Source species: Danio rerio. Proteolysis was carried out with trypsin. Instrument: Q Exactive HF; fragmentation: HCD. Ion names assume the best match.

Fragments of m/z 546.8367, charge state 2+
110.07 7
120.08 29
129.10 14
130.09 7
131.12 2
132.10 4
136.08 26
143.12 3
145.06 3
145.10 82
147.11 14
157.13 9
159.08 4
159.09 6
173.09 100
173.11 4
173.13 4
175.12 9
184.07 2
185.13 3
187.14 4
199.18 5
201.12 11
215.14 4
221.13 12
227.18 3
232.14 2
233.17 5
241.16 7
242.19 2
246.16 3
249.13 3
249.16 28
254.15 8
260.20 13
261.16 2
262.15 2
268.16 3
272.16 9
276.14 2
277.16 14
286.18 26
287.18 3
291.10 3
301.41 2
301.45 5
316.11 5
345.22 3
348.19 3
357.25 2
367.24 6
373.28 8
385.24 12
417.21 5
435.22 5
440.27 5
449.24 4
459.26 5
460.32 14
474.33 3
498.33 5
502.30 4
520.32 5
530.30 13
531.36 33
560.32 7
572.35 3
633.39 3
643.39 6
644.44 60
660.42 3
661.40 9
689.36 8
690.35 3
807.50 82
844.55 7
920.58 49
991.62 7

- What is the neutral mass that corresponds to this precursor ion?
  The value is 1091.659 Da, the product of (m/z − 1.00728) and 2.

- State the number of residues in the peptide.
  Residue count: 10.

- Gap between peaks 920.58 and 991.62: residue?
  A residue mass of 71.04, that of alanine (A), matches the observed gap of 71.04.

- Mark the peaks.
  147.11 = y1, 260.20 = y2, 373.28 = y3, 460.32 = y4, 531.36 = y5, 644.44 = y6, 807.50 = y7, 920.58 = y8, 991.62 = y9, 173.09 = b2, 286.18 = b3, 449.24 = b4, 129.10 = y1-H2O, 130.09 = y1-NH3, 242.19 = y2-H2O, 268.16 = b3-H2O, 145.10 = a2, 157.13 = int(AL-CO), 159.08 = int(AS), 173.13 = int(SL-CO), 185.13 = int(AL), 199.18 = int(LI-CO), 201.12 = int(SL), 227.18 = int(LI), 249.16 = int(LY-CO), 254.15 = int(IAS-H2O), 272.16 = int(IAS), 277.16 = int(LY), 348.19 = int(ALY), 385.24 = int(IASL), 435.22 = int(YIAS), 136.08 = Y immonium

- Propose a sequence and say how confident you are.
  TALYIASLIK
Assignment confidence: 99%

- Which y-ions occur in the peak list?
  y1, y2, y3, y4, y5, y6, y7, y8 and y9.

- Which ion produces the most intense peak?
  Identity of m/z 173.09: b2 - the first 2 residues (TA), charge 1+.

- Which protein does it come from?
  aldehyde dehydrogenase (NAD(+)) (aldh2.1, Q7SXU3), residues 216 to 225 (not unique: other genes encoding it, 1).

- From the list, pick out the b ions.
  b2, b3 and b4.